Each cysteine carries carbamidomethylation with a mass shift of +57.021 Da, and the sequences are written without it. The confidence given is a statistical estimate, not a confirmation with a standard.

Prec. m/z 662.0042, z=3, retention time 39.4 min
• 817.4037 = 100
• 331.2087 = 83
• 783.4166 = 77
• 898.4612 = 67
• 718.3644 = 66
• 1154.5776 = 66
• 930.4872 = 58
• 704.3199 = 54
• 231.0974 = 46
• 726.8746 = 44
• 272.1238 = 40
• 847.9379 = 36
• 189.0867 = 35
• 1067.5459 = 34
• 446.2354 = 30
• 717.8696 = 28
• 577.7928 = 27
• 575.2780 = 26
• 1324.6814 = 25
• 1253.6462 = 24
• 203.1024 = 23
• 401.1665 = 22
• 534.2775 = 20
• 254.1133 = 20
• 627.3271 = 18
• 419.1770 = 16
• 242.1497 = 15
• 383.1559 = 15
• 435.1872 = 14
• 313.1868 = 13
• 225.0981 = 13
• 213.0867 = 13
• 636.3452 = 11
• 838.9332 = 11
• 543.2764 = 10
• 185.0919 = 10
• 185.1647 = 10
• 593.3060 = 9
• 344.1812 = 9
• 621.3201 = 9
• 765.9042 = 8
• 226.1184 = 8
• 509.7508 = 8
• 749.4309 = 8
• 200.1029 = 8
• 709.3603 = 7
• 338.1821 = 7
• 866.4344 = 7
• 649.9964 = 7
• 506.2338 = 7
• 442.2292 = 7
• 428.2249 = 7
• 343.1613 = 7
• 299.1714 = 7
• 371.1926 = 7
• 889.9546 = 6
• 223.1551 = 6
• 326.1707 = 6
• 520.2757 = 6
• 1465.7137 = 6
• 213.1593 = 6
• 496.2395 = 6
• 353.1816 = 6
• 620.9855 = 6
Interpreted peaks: 331.2087 y3 +GVR, 446.2354 y4 +N(deam), 575.2780 y5 +E, 704.3199 y6 +E, 817.4037 y7 +I, 930.4872 y8 +I, 1067.5459 y9 +H, 534.2775 y9++, 1154.5776 y10 +S, 577.7928 y10++, 1253.6462 y11 +V, 627.3271 y11++, 1324.6814 y12 +A, 726.8746 y13++ +Q, 783.4166 y14++ +I, 847.9379 y15++ +E, 898.4612 y16++ +T, 189.0867 b2 +ST, 419.1770 b4 +TE, 428.2249 y4-H2O, 717.8696 y13-H2O++, 718.3644 y13-NH3++, 838.9332 y15-H2O++, 889.9546 y16-NH3++, 272.1238 b3-H2O, 401.1665 b4-H2O, 185.0919 int TT-H2O, 200.1029 int QA, 203.1024 int TT, 213.0867 int TE-H2O, 225.0981 int SH, 231.0974 int TE, 242.1497 int IQ, 299.1714 int QAV, 313.1868 int IQA, 326.1707 int TEI-H2O, 338.1821 int SHI, 344.1812 int TEI, 353.1816 int EIQ-H2O, 371.1926 int EIQ, 442.2292 int EIQA
Match: STTEIQAVSHIIEEN(deam)GVR
How sure: 99%
Modified residues: deamidation on N15 | Theoretical neutral mass: 1982.9909 Da | Mass error: -0.1 ppm | Explained intensity: 86% | Bond coverage: 14 of 17 | Taxon: Chaetomium thermophilum | Precursor neutral mass: 1982.991 Da

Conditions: This sample is of Thermochaetoides thermophila origin. Recorded for this sample: material: purified mitochondrial complex I. Digestion: trypsin. Measured on Orbitrap Fusion Lumos (HCD).